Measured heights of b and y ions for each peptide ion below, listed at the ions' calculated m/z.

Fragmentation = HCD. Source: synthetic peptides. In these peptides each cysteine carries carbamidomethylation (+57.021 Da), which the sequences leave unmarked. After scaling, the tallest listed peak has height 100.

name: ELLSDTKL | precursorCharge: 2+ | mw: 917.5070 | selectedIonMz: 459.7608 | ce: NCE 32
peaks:
132.1019 ... 11 y1
243.1339 ... 28 b2
260.1969 ... 41 y2
338.6974 ... 4 y6(2+)
356.2180 ... 1 b3
361.2445 ... 54 y3
476.2715 ... 24 y4
563.3035 ... 100 y5
676.3876 ... 46 y6
789.4716 ... 3 y7

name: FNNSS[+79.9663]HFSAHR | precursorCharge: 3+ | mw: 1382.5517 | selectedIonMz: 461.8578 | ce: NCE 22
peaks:
175.1190 ... 8 y1
262.1186 ... 44 b2
309.1613 ... 5 y5(2+)
312.1779 ... 5 y2
376.1616 ... 5 b3
377.6908 ... 8 y6(2+)
383.2150 ... 15 y3
384.1291 ... 6 b6(2+)
470.2470 ... 22 y4
504.7060 ... 11 y8(2+)
561.7275 ... 100 y9(2+)
617.3154 ... 12 y5
618.7489 ... 100 y10(2+)
754.3743 ... 4 y6

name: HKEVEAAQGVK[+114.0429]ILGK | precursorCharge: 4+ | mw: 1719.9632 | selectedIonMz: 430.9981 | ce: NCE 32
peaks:
147.1128 ... 21 y1
198.1055 ... 3 b3(2+)
204.1343 ... 100 y2
247.6397 ... 4 b4(2+)
266.1612 ... 6 b2
312.1610 ... 5 b5(2+)
317.2183 ... 73 y3
336.7238 ... 7 y5(2+)
347.6796 ... 16 b6(2+)
383.1981 ... 19 b7(2+)
395.2037 ... 9 b3
430.3024 ... 39 y4
431.2299 ... 5 b11(3+)
447.2274 ... 14 b8(2+)
475.7382 ... 21 b9(2+)
494.2722 ... 5 b4
525.2723 ... 6 b10(2+)
623.3148 ... 11 b5
646.3413 ... 6 b11(2+)
672.4403 ... 43 y5
694.3519 ... 14 b6
702.8834 ... 4 b12(2+)
765.3890 ... 21 b7
771.5087 ... 9 y6
828.5302 ... 11 y7
893.4476 ... 6 b8
950.4690 ... 13 b9
1049.5375 ... 10 b10

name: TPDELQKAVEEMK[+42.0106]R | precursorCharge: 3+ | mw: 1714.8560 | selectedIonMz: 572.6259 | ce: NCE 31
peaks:
175.1190 ... 26 y1
199.1077 ... 20 b2
314.1347 ... 7 b3
345.2245 ... 9 y2
406.7111 ... 1 b7(2+)
417.2129 ... 1 y6(2+)
442.2296 ... 9 b8(2+)
443.1772 ... 10 b4
476.2650 ... 21 y3
491.7638 ... 1 b9(2+)
516.7789 ... 14 y8(2+)
556.2613 ... 9 b5
580.8082 ... 11 y9(2+)
605.3076 ... 46 y4
637.3503 ... 23 y10(2+)
684.3199 ... 9 b6
701.8716 ... 36 y11(2+)
734.3502 ... 89 y5
759.3851 ... 100 y12(2+)
807.9114 ... 42 y13(2+)
812.4149 ... 6 b7
833.4186 ... 63 y6
883.4520 ... 7 b8
904.4557 ... 57 y7
1032.5507 ... 20 y8
1160.6093 ... 7 y9

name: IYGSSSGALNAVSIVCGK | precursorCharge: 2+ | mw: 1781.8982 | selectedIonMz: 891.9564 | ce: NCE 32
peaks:
147.1128 ... 13 y1
204.1343 ... 28 y2
277.1547 ... 35 b2
334.1761 ... 17 b3
364.1649 ... 93 y3
463.2333 ... 71 y4
576.3174 ... 26 y5
652.2937 ... 3 b7
663.3494 ... 100 y6
723.3308 ... 5 b8
762.4178 ... 50 y7
833.4550 ... 38 y8
947.4979 ... 58 y9
1021.4949 ... 3 b11
1060.5819 ... 44 y10
1131.6190 ... 15 y11
1188.6405 ... 41 y12
1207.5953 ... 3 b13
1275.6726 ... 31 y13
1362.7046 ... 26 y14
1449.7366 ... 4 y15
1506.7581 ... 34 y16

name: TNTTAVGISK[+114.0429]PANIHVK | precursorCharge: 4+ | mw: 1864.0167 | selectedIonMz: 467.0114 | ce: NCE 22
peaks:
147.1128 ... 4 y1
216.0979 ... 21 b2
246.1812 ... 3 y2
317.1456 ... 4 b3
369.8805 ... 11 y9(3+)
383.2401 ... 5 y3
389.7321 ... 14 y7(2+)
407.5752 ... 10 y10(3+)
418.1932 ... 1 b4
426.5823 ... 17 y11(3+)
459.6051 ... 10 y12(3+)
483.2842 ... 3 y13(3+)
489.2303 ... 25 b5
496.3242 ... 3 y4
510.8011 ... 12 y8(2+)
516.9667 ... 4 y14(3+)
550.6493 ... 14 y15(3+)
554.3171 ... 71 y9(2+)
588.6636 ... 2 y16(3+)
592.8171 ... 3 b11(2+)
610.3671 ... 3 y5
610.8591 ... 15 y10(2+)
639.3699 ... 100 y11(2+)
645.3203 ... 11 b7
688.9041 ... 18 y12(2+)
724.4226 ... 20 y13(2+)
774.9465 ... 8 y14(2+)
778.4570 ... 44 y7

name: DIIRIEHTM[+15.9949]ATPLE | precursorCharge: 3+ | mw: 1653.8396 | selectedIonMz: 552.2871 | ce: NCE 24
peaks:
148.0604 ... 94 y1
229.1183 ... 3 b2
261.1445 ... 6 y2
358.1973 ... 6 y3
563.2897 ... 4 b9(2+)
598.8082 ... 10 b10(2+)
649.3321 ... 100 b11(2+)
697.8585 ... 11 b12(2+)
713.8716 ... 2 y12(2+)
754.4005 ... 99 b13(2+)
877.4890 ... 1 b7

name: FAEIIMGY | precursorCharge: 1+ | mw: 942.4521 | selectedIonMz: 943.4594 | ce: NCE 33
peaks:
182.0812 ... 2 y1
219.1128 ... 33 b2
239.1026 ... 5 y2
348.1554 ... 100 b3
370.1431 ... 7 y3
461.2395 ... 57 b4
483.2272 ... 2 y4
574.3235 ... 8 b5

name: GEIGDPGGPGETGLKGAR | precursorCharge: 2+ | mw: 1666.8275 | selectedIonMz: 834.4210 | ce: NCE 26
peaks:
187.0713 ... 1 b2
300.1554 ... 2 b3
303.1775 ... 3 y3
431.2725 ... 1 y4
472.2038 ... 6 b5
493.2749 ... 1 y10(2+)
521.7856 ... 1 y11(2+)
598.8228 ... 100 y13(2+)
601.3780 ... 1 y6
626.2780 ... 1 b7
656.3362 ... 3 y14(2+)
683.2995 ... 3 b8
684.8469 ... 5 y15(2+)
702.4257 ... 3 y7
741.3890 ... 9 y16(2+)
966.4163 ... 1 b11
985.5425 ... 5 y10
1042.5640 ... 3 y11
1099.5854 ... 2 y12
1196.6382 ... 15 y13
1368.6866 ... 2 y15

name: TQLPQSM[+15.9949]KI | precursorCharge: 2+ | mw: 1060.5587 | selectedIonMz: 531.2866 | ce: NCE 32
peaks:
230.1135 ... 100 b2
260.1969 ... 4 y2
343.1976 ... 13 b3
360.1915 ... 8 y6(2+)
407.2323 ... 3 y3
416.7335 ... 2 y7(2+)
494.2643 ... 11 y4
622.3229 ... 3 y5
719.3756 ... 65 y6
832.4597 ... 25 y7